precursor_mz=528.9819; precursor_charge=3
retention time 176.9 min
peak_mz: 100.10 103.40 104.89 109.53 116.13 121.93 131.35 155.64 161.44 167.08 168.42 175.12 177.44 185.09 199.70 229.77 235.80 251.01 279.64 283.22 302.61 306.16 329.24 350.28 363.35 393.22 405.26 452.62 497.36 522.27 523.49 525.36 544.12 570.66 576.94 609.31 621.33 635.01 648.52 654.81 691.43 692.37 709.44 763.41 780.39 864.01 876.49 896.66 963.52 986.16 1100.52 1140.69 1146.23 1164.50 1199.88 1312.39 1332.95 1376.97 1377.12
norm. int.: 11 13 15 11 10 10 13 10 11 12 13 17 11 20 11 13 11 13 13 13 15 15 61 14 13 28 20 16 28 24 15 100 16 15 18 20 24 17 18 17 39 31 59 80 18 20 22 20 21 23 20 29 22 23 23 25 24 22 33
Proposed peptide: (tmt)-VPVPSLAAVEAFR - 0.99
Mods: a TMT 6/10/11-plex tag on the N-terminus | Molecular formula: C71[13C]4H122N17[15N]O19 | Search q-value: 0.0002 | Source protein: Maestro heat-like repeat-containing protein family member 1 (MGAL_10B034586, A0A8B6GHN6) | Taxon: Mytilus galloprovincialis | Order not fixed by the main ion series: P2-V3, A11-F12
Annotation:
167.08	internal PS-H2O
175.12	y(1)
185.09	internal PS
329.24	b(1)
393.22	y(3)
497.36	a(3)
522.27	y(4)
525.36	b(3)
621.33	y(5)
691.43	b(5)-H2O
692.37	y(6)
709.44	b(5)
763.41	y(7)
876.49	y(8)
963.52	y(9)

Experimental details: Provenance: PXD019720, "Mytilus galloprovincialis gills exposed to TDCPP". The sample was taken from Mytilus galloprovincialis. Sample conditions: run type: fraction series; material: gills; mixed conditions: control, solvent control (acetone) and TDCPP 10 µg/L at 7 and 28 days; extract: high pH reversed-phase peptide fraction; fraction: fraction 7. The protease here was trypsin. Mass spectrometer used: LTQ Orbitrap Elite.